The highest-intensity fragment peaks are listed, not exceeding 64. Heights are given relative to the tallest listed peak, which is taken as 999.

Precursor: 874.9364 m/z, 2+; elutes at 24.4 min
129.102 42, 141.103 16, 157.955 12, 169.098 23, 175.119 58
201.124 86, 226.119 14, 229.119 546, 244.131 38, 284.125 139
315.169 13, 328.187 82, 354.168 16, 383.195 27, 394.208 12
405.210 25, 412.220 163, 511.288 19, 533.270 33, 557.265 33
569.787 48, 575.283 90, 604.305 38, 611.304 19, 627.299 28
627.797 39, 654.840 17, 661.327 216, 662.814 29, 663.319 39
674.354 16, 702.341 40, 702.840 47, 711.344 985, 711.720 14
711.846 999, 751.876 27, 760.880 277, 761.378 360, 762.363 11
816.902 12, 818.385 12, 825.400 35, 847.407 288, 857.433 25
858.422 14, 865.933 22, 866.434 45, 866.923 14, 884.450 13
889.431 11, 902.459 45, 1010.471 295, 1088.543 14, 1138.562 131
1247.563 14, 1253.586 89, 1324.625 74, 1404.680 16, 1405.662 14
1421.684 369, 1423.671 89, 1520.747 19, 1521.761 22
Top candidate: VEVPADKYWGAQTER (prob. 99%)
Calculated mass: 1747.8529 Da | Precursor mass error: +3.0 ppm | Matched intensity: 93% | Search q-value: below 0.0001 | Taxon: Cellulophaga lytica | Order not shown by the fragments: T13-E14
Peak identities: y1 +R (175.12), y3 +TE (405.21), y4 +Q (533.27), y5 +A (604.31), y6 +G (661.33), y7 +W (847.41), y8 +Y (1010.47), y9 +K (1138.56), y9^2 (569.79), y10 +D (1253.59), y10^2 (627.30), y11 +A (1324.63), y11^2 (662.81), y12 +P (1421.68), y12^2 (711.34), y13 +V (1520.75), y13^2 (760.88), y14^2 +E (825.40), b2 +VE (229.12), b3 +V (328.19), b6 +PAD (611.30), b8 +KY (902.46), b9 +W (1088.54), y12-H2O^2 (702.34), y13-H2O^2 (751.88), b8-H2O (884.45), a2 (201.12), prec-H2O^2 (865.93), int PA-CO (141.10), int PA (169.10), int DK (244.13), int PAD (284.13), int ADK (315.17), int VPAD (383.20), int PADK (412.22), int PADKY (575.28), y10^2 13C (627.80), y11^2 13C (663.32), y12-H2O^2 13C (702.84), y12^2 13C (711.85), y13^2 13C (761.38), prec-H2O^2 13C (866.43), y13 13C (1521.76)

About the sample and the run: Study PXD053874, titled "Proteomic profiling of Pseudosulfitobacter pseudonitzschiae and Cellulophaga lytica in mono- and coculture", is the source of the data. Species in the dataset: Cellulophaga lytica and Pseudosulfitobacter pseudonitzschiae. Proteins were digested with trypsin. Peptides were fragmented with HCD and the spectra were recorded on Orbitrap Exploris 480.